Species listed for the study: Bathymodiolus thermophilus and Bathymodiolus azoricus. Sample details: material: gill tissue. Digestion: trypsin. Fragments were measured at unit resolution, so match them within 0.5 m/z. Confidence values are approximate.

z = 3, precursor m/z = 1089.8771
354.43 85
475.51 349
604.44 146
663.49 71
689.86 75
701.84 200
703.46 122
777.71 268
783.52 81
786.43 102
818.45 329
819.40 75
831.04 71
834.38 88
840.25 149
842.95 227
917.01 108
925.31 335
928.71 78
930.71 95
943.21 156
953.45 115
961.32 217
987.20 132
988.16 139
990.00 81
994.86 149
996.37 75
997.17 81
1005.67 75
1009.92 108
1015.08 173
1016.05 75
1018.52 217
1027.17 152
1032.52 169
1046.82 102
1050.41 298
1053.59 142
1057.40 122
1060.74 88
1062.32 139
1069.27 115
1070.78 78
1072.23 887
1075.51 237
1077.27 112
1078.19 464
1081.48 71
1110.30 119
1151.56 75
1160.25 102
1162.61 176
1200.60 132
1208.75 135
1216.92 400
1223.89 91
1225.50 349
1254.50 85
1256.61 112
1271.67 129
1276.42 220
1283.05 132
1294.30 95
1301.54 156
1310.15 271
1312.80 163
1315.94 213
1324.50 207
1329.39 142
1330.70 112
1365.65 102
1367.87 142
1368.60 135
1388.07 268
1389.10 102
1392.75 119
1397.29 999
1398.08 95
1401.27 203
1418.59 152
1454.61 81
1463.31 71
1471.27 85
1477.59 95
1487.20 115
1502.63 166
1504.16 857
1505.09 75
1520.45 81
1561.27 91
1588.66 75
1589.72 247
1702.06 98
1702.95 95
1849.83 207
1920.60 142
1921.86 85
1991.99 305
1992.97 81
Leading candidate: QNQYSPLSVAELATSLFAANSGSLDDIDVNK, 0.99
Mods: none
Calculated monoisotopic mass: 3266.5943 Da
Precursor mass error: +4.6 ppm
Share of listed intensity explained: 46%
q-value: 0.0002
Neutral mass: 3266.609 Da
Stretches of unproven order: Q1-Y4, P6-L12, A13-T14, S23-L24, D26-I27, N30-K31
Interpreted peaks: b27(2+) 1397.29 | b29(2+) 1504.16 | b24-H2O(2+) 1216.92 | y4 475.51 | b24(2+) 1225.50 | b17(2+) 925.31 | y7 818.45 | b19 1991.99 | b15 1589.72 | y10 1075.51 | b16-H2O(2+) 842.95 | b18(2+) 961.32 | y9 1018.52 | y26(2+) 1324.50 | b17 1849.83 | y11 1162.61 | b14 1502.63 | y14 1418.59 | y16(2+) 840.25 | b20(2+) 1053.59 | y27(2+) 1367.87 | b11-NH3 1200.60 | b25(2+) 1283.05 | y6 703.46 | y10-H2O 1057.40 | b12 1330.70 | b15-H2O(2+) 786.43 | b23-H2O(2+) 1160.25 | b30(2+) or y30-H2O(2+) 1561.27 | y15(2+) 783.52 | b28(2+) 1454.61 | b19 M+1 1992.97 | y7 M+1 819.40 | b19(2+) 996.37 | y16-H2O(2+) 831.04 | y21-H2O(2+) 1081.48